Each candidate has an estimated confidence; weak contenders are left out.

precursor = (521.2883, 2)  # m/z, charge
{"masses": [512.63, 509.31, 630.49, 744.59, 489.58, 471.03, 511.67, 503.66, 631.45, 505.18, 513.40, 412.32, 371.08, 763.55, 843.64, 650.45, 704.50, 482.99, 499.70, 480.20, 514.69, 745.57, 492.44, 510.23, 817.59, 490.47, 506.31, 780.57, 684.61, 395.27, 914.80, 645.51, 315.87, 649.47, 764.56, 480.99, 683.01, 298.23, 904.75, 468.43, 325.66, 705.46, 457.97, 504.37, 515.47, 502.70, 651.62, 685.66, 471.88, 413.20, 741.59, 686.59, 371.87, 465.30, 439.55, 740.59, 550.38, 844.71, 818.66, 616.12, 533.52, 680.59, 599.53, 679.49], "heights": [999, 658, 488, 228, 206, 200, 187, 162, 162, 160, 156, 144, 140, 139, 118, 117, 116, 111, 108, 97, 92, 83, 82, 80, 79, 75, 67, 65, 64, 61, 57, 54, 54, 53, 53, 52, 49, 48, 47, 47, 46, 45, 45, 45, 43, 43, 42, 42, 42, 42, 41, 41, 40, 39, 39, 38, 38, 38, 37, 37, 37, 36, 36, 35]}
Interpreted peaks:
- 533.52: y5
- 630.49: y6
- 744.59: y7
- 843.64: y8
- 471.03: y9^2+
- 298.23: b3
- 412.32: b4
- 509.31: b5
- 679.49: b7
- 780.57: b8
- 395.27: b4-17
- 492.44: b5-17
- 763.55: b8-17
- 512.63: parent-18^2+
- 413.20: b4 13C
- 510.23: b5 13C
- 631.45: y6 13C
- 745.57: y7 13C
- 764.56: b8-17 13C
- 844.71: y8 13C
Candidate: TPVNPGITSR
Chance of being right: 99%
Mods: none | Elemental formula: C44H76N14O15 | Theoretical neutral mass: 1040.5615 Da | Mass error: +0.6 ppm | Intensity explained: 54% | Backbone bonds with an ion: 7 of 9 | Protein: Signal recognition particle 19 kDa protein (SELMODRAFT_134534, D8T2Q1) | Species: Selaginella moellendorffii

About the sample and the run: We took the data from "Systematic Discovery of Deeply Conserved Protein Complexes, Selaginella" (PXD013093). Species of origin: Selaginella moellendorffii. The digest was prepared with trypsin. Instrument of acquisition: Orbitrap Fusion Lumos. Low-resolution MS/MS; allow 0.5 m/z on fragment masses.